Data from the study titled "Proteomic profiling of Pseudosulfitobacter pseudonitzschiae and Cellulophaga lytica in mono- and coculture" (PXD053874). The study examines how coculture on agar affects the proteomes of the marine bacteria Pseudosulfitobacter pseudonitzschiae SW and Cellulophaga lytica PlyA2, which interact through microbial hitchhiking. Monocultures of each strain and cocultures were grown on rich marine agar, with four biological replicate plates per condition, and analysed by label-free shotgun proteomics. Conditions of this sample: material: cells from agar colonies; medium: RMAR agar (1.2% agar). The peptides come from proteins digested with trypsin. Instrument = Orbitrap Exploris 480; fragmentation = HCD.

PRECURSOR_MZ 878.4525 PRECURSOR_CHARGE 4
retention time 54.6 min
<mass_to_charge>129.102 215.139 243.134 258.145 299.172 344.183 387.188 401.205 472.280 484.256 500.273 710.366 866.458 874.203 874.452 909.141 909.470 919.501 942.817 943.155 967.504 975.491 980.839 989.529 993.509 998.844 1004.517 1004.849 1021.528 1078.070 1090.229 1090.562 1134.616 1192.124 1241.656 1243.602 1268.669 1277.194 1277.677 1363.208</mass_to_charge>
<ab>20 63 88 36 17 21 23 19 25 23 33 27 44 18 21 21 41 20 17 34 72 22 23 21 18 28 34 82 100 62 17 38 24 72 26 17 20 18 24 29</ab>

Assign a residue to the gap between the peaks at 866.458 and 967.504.
The residue mass of threonine (T) is 101.048, which matches the gap of 101.046.

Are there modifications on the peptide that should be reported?
Modified: yes (oxidation on M17).

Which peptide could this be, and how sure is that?
#1 IETGVANTGDAVDIIGM[Oxidation]GAEKLASTITGVEMFRK (very high, 99%)

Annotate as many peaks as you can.
710.366 (y_5), 866.458 (y_7), 967.504 (y_8), 484.256 (y_8++), 1268.669 (y_11), 919.501 (y_17++), 1021.528 (y_19++), 1078.070 (y_20++), 1134.616 (y_21++), 1192.124 (y_22++), 1241.656 (y_23++), 1277.194 (y_24++), 1363.208 (y_26++), 909.141 (y_26+++), 942.817 (y_27+++), 980.839 (y_28+++), 1004.517 (y_29+++), 1090.229 (y_32+++), 243.134 (b_2), 344.183 (b_3), 401.205 (b_4), 500.273 (b_5), 1243.602 (b_13), 129.102 (y_1-H2O), 989.529 (y_19-CH4SO++), 215.139 (a_2), 472.280 (a_5), 874.203 (precursor-NH3++++), 258.145 (internal EK), 387.188 (internal ETGV), 874.452 (precursor-NH3++++ 13C), 909.470 (y_26+++ 13C), 943.155 (y_27+++ 13C), 1004.849 (y_29+++ 13C), 1090.562 (y_32+++ 13C)

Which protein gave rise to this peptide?
Elongation factor Tu (tuf, F0RA37, Cellulophaga lytica), residues 232 to 265.

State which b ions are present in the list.
b2, b3, b4, b5 and b13.